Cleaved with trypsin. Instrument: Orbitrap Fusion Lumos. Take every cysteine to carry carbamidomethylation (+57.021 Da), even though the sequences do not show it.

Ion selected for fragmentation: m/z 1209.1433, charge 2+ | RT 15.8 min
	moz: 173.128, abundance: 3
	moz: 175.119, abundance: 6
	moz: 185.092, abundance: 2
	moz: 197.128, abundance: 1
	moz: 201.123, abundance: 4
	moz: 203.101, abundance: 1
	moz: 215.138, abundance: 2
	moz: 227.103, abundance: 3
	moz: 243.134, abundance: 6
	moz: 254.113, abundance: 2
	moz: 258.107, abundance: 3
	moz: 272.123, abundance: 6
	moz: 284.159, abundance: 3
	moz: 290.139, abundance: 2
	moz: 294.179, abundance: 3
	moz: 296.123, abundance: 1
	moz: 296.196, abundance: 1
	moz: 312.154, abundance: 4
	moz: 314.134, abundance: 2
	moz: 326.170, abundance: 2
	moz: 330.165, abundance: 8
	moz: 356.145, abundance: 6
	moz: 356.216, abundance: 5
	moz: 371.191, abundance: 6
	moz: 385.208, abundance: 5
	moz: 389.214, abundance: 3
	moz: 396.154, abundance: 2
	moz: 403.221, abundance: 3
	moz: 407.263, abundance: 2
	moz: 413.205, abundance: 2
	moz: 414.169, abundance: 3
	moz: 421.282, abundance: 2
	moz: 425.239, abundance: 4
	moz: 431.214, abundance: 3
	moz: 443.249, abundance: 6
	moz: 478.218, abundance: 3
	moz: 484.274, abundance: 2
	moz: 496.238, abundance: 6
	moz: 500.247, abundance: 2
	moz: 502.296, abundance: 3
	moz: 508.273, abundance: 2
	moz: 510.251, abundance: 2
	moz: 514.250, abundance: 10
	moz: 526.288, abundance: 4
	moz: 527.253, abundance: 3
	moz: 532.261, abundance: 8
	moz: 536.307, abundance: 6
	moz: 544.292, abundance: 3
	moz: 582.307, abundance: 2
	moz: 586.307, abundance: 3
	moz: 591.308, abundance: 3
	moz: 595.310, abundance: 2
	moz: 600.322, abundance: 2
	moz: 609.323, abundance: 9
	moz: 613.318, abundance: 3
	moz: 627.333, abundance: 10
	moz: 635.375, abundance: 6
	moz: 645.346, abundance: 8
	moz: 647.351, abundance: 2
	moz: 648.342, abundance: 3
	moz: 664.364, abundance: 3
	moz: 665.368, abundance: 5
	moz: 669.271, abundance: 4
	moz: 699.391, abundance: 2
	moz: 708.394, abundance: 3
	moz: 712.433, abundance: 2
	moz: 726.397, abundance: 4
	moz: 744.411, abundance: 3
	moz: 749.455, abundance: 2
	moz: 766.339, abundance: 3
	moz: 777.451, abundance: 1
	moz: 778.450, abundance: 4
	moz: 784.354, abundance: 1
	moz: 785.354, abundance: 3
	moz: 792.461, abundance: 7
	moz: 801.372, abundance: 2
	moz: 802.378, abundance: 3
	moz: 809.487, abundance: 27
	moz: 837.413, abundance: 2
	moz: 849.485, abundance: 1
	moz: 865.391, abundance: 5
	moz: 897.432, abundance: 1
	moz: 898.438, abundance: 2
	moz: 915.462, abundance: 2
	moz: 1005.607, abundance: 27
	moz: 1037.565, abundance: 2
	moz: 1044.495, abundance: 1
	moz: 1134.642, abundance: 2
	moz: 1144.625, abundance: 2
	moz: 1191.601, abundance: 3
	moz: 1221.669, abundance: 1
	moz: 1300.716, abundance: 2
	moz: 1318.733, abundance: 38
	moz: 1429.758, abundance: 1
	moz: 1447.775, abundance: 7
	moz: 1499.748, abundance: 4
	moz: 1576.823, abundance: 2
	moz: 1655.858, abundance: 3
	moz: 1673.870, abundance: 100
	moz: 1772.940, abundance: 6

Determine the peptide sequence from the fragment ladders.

The neutral mass of the precursor (m/z 1209.1433, 2+) is 2416.272 Da.

y series, reading in from the C-terminus, initial value water plus a proton (19.018):
y1 175.119: +156.101 = R
y3 389.214: +214.095 = a gap (could be D + V, in either order)
y4 502.296: +113.082 = L/I
y6 712.433: +210.137 = a gap (could be L/I + P, in either order)
y7 809.487: +97.054 = P
y9 1005.607: +196.120 = a gap (could be P + V, in either order)
y10 1134.642: +129.035 = E
y11 1221.669: +87.027 = S
y12 1318.733: +97.064 = P
y13 1447.775: +129.042 = E
y14 1576.823: +129.048 = E
y15 1673.870: +97.047 = P
y16 1772.940: +99.070 = V
Mass difference, last y ion to MH+: 644.34 = a stretch of undetermined residues

b series, read from the N-terminus, starting from a proton (1.007):
b2 203.101: +202.094 = a gap (could be A + M, or T + T, in either order)
b3 290.139: +87.038 = S
b4 403.221: +113.082 = L/I
b5 532.261: +129.040 = E
b6 645.346: +113.085 = L/I
b7 744.411: +99.065 = V

These singly charged ions give only part of the sequence: [202.094]SLELVPEEPSE[196.120]P[210.137]L[214.095]R. L = Leu or Ile.

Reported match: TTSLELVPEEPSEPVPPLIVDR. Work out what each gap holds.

- TT: calculated 202.095, observed 202.094
- PV: calculated 196.121, observed 196.120
- PL: calculated 210.137, observed 210.137
- VD: calculated 214.095, observed 214.095
Its calculated mass is 2416.274 Da, and the precursor gives 2416.272.

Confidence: very strong
What each peak is:
* 173.128 = internal SL-CO
* 175.119 = y1
* 185.092 = b2-H2O
* 197.128 = internal VP
* 201.123 = internal SL
* 203.101 = b2
* 215.138 = internal LE-CO
* 227.103 = internal PE
* 243.134 = internal LE
* 272.123 = b3-H2O
* 290.139 = b3
* 294.179 = internal PVP
* 296.123 = internal EPS-H2O
* 312.154 = internal SLE-H2O
* 314.134 = internal EPS
* 326.170 = internal VPE
* 330.165 = internal SLE
* 356.145 = internal PEE
* 356.216 = internal LEL
* 385.208 = b4-H2O
* 389.214 = y3
* 403.221 = b4
* 407.263 = internal VPPL
* 413.205 = internal SEPV
* 421.282 = internal PPLI
* 431.214 = internal TSLE
* 443.249 = internal SLEL
* 502.296 = y4
* 510.251 = internal PSEPV
* 514.250 = b5-H2O
* 532.261 = b5
* 627.333 = b6-H2O
* 635.375 = internal PPLIVD
* 645.346 = b6
* 669.271 = internal PEEPSE
* 712.433 = y6
* 726.397 = b7-H2O
* 744.411 = b7
* 792.461 = y7-NH3
* 809.487 = y7
* 1005.607 = y9
* 1134.642 = y10
* 1221.669 = y11
* 1300.716 = y12-H2O
* 1318.733 = y12
* 1429.758 = y13-H2O
* 1447.775 = y13
* 1576.823 = y14
* 1655.858 = y15-H2O
* 1673.870 = y15
* 1772.940 = y16